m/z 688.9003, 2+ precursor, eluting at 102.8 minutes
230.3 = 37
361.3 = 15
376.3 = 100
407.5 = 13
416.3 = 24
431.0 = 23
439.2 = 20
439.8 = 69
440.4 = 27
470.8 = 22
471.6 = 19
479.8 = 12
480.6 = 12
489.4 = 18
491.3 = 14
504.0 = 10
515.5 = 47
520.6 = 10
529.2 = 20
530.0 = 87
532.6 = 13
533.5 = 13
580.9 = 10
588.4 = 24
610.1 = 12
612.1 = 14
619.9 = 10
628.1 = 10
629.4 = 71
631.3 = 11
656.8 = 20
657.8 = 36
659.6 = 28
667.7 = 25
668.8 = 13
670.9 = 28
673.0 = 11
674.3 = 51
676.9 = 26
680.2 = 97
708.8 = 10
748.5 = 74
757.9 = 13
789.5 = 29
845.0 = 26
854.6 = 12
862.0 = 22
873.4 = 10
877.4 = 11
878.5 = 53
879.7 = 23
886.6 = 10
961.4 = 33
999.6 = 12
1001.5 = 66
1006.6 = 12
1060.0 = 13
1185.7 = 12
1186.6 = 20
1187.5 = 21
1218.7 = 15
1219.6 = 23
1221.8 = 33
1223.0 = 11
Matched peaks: 361.3 (b1), 376.3 (y1), 489.4 (b2), 491.3 (y2), 588.4 (b3), 631.3 (a4), 680.2 (precursor-H2O 2+), 789.5 (y5), 886.6 (b6), 999.6 (y7-NH3), 1001.5 (b7)
Proposed sequence: [TMT6plex]-MQVANIDK[TMT6plex]
P(correct): 98%
Modified residues: a TMT 6/10/11-plex tag on the N-terminus and a TMT 6/10/11-plex tag on K8; Monoisotopic mass: 1375.7899 Da; Precursor error: -2.8 ppm; Share of listed intensity explained: 23%; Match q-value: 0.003; Protein: Mitochondrial inner membrane m-AAA protease component paraplegin (Spg7, Q3ULF4); Residues: 214-221; Species: Mus musculus; Neutral mass: 1375.786 Da; Residues the ladder does not order: A4-I6

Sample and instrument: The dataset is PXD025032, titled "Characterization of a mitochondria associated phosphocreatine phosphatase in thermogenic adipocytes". Sample source (organism): Mus musculus. The proteins were cleaved with trypsin. Peptides were fragmented with CID and the spectra were recorded on Orbitrap Fusion Lumos. Fragments were measured at unit resolution, so match them within 0.5 m/z.